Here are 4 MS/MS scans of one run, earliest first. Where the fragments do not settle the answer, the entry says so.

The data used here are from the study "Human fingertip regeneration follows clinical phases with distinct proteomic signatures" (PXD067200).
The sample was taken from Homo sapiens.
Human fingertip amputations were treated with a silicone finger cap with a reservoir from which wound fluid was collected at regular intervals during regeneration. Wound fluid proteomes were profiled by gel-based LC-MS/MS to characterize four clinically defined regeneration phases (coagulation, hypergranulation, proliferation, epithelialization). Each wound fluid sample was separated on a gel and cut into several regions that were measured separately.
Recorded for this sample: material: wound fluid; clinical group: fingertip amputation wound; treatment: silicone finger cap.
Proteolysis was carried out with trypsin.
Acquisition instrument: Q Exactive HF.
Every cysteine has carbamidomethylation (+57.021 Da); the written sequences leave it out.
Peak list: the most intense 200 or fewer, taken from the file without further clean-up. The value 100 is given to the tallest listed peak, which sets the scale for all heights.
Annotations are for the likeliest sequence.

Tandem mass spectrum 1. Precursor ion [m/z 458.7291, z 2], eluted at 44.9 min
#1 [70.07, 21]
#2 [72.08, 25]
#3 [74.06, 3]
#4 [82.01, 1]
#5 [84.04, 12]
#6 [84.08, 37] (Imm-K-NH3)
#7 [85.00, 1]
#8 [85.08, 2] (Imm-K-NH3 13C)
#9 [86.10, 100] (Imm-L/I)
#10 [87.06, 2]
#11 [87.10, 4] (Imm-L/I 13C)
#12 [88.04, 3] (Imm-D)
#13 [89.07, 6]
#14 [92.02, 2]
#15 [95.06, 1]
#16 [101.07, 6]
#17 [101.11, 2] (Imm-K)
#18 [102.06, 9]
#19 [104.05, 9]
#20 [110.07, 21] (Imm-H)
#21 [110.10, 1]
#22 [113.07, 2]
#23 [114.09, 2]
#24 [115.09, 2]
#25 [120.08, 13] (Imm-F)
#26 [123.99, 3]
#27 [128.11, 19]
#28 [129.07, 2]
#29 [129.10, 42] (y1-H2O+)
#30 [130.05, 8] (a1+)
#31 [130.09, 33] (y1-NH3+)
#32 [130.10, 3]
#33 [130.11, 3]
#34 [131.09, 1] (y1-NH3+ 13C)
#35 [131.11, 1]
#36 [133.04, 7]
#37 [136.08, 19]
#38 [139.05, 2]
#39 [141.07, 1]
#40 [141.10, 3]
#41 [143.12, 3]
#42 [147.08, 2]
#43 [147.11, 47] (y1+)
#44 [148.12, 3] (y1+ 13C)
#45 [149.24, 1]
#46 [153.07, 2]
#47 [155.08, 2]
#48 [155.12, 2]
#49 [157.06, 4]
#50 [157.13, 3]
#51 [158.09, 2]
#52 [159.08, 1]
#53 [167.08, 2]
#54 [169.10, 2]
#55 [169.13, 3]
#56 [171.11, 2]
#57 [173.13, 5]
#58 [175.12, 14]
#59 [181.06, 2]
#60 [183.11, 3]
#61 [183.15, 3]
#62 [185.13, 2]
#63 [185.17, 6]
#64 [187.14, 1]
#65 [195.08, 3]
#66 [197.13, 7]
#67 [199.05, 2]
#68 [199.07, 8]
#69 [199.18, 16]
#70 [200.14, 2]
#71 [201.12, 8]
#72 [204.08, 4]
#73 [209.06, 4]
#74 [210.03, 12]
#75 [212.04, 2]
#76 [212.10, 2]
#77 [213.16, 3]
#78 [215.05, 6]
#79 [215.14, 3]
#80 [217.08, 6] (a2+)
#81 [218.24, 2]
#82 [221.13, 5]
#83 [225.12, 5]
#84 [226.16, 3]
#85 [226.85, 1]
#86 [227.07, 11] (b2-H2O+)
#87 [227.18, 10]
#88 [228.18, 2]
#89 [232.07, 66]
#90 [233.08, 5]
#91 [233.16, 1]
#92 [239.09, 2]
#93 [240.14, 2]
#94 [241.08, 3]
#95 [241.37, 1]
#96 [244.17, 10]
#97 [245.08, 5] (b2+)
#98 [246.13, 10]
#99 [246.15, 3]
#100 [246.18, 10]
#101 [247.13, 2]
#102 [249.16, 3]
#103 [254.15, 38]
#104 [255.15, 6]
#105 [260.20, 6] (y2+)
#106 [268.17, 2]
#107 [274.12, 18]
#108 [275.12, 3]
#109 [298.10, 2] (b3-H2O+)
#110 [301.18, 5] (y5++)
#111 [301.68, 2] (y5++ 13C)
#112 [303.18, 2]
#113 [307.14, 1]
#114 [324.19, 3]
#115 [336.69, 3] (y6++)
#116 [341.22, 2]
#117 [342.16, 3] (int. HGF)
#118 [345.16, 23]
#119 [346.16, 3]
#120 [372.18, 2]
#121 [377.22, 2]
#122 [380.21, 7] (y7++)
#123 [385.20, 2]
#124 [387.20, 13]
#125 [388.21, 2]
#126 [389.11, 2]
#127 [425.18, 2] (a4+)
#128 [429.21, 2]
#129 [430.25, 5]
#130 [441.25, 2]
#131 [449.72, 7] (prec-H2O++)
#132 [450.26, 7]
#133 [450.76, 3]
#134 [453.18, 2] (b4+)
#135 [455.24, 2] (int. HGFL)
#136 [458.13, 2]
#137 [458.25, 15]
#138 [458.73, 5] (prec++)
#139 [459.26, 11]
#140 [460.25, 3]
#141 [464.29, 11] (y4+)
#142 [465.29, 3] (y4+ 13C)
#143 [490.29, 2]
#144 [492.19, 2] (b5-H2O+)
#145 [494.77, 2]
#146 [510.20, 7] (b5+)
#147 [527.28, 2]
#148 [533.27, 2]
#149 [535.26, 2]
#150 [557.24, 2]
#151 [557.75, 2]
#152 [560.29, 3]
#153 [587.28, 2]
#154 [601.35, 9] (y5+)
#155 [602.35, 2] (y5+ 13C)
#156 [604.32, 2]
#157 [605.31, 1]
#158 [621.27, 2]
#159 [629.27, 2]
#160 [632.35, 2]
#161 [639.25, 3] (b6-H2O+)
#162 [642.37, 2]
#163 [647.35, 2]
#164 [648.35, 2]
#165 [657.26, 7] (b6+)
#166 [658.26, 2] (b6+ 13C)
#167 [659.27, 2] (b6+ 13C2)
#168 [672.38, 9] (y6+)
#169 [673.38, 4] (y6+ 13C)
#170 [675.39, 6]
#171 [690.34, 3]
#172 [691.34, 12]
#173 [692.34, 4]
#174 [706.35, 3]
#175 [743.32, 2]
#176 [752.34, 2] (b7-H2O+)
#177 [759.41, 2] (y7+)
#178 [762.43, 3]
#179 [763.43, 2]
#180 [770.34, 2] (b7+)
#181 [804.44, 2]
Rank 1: (ac)-DSAHGFLK (confidence 70%)

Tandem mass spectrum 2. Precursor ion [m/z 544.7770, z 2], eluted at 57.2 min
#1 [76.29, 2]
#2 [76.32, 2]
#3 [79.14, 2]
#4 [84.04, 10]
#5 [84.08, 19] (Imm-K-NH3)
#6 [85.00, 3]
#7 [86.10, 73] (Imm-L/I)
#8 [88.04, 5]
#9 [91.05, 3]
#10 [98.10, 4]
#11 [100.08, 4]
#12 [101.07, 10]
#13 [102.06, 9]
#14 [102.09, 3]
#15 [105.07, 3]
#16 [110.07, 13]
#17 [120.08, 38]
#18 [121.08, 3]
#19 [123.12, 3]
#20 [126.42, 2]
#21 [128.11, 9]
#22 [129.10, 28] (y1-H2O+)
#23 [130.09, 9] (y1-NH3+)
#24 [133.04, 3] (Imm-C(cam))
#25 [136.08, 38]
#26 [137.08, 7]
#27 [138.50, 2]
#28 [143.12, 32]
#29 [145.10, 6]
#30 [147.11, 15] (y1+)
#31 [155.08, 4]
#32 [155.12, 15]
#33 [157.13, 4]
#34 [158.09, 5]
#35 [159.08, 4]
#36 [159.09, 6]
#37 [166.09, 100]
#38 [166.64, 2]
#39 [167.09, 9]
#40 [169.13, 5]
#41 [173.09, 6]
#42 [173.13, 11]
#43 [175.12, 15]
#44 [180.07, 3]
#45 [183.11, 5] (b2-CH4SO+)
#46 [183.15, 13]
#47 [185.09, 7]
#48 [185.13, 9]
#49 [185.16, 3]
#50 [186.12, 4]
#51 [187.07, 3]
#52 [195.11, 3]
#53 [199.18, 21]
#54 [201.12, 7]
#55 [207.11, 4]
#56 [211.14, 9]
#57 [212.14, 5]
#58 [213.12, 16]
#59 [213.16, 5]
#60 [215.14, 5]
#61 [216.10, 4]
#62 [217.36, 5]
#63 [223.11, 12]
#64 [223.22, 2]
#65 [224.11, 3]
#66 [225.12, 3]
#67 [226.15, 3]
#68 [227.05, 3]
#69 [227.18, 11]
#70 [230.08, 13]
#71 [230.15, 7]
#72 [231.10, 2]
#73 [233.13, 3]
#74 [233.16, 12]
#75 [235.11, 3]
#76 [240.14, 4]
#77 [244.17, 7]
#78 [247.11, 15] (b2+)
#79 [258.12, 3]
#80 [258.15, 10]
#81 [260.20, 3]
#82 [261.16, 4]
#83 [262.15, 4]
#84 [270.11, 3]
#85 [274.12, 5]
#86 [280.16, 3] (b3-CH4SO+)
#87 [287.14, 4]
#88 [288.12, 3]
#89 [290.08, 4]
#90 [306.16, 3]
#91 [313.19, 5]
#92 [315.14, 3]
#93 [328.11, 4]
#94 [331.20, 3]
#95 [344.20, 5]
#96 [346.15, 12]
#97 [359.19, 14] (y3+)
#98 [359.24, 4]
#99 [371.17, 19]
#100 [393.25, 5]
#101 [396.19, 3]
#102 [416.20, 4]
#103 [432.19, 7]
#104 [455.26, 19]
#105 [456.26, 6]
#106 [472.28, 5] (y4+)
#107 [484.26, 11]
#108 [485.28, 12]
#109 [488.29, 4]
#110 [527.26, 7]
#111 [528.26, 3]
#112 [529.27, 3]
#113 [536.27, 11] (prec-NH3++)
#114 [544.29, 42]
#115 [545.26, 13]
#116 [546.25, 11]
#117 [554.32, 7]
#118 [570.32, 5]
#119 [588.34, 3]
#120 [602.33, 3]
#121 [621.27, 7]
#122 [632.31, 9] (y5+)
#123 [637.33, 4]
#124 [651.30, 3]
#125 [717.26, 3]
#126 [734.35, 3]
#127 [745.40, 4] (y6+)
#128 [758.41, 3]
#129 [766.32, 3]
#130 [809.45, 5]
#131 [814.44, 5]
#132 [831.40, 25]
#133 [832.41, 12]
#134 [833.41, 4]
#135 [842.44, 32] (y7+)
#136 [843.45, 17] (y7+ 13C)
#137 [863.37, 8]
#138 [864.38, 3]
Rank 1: VM(ox)PICLPS(fo)K (confidence 70%)

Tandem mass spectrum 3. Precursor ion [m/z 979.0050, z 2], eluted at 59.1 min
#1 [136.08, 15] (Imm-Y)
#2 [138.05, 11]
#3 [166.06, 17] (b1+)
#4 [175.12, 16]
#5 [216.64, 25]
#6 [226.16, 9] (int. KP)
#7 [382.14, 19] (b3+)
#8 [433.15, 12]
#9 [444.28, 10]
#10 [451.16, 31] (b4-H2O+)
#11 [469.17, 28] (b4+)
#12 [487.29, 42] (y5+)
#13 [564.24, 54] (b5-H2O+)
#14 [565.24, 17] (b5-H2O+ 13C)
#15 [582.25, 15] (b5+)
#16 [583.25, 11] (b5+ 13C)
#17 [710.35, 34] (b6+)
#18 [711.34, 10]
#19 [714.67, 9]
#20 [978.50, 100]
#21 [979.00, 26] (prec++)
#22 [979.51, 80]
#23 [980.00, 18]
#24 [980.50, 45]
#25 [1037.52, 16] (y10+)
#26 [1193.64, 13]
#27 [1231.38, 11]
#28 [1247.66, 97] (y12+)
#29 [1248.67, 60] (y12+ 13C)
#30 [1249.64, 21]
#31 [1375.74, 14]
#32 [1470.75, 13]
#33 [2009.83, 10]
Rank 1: (fo)-HDTSLKPISVSYNPATAK (confidence 40%)

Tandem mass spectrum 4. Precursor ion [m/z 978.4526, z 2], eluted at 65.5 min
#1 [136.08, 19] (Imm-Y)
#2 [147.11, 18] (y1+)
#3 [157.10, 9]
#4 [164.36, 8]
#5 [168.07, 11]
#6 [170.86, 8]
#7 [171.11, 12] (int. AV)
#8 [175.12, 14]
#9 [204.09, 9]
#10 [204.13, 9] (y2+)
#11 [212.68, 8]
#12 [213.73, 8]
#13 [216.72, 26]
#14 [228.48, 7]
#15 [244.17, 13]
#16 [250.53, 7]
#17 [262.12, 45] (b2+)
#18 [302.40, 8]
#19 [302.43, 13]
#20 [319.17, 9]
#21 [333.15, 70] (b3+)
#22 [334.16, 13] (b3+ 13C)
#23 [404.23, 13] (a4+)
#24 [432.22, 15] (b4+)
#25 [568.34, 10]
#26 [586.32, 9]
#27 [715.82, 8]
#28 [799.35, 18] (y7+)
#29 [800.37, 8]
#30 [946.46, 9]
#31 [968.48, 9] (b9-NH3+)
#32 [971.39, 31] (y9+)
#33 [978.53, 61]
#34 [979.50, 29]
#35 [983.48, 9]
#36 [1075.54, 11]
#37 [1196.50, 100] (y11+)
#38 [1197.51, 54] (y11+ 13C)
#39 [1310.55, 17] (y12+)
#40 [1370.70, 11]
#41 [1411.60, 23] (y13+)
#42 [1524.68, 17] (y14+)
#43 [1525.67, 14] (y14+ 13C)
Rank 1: FNAVLTNPQGDYDTS(fo)TGK (confidence 35%); alternatively FNAVLTNPQGDYDTST(fo)GK (confidence 25%); alternatively FNAVLTNPQGDYDT(fo)STGK (confidence 25%)